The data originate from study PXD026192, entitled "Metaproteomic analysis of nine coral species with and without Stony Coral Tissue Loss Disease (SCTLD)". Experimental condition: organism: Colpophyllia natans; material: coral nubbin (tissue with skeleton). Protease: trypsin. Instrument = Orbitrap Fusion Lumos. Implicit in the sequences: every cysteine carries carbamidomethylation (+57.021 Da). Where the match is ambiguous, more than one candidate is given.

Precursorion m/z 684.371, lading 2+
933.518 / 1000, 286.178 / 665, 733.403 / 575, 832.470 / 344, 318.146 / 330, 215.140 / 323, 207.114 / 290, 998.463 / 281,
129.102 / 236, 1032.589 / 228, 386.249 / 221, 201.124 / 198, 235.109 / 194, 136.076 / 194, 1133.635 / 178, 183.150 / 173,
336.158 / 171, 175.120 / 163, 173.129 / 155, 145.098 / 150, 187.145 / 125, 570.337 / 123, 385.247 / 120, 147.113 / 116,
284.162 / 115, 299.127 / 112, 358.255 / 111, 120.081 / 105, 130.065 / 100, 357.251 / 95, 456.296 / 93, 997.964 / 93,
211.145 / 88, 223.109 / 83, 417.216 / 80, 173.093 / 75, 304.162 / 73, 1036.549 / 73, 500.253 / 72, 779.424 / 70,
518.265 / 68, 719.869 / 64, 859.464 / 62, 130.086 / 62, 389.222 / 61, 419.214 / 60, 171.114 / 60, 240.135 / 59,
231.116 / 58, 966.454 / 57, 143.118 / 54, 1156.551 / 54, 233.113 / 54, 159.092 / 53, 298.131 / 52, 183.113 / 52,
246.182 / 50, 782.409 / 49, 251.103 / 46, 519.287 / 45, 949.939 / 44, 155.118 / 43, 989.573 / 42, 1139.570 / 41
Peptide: SFTVTVYNPLAR (confidence 99%)
Mods: none
Monoisotopic mass: 1366.7245 Da
Explained intensity: 52%
Bond coverage: 8 of 11
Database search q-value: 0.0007
Observed mass: 1366.727 Da
Stretches of unproven order: S1-F2, P9-A11
Peak annotations:
175.120: y1
456.296: y4
570.337: y5
733.403: y6
832.470: y7
933.518: y8
1032.589: y9
1133.635: y10
235.109: b2
336.158: b3
318.146: b3-H2O
417.216: b4-H2O
518.265: b5-H2O
207.114: a2
173.129: int TV-CO
183.113: int TV-H2O
183.150: int PL-CO
201.124: int TV
211.145: int PL
120.081: F immonium
136.076: Y immonium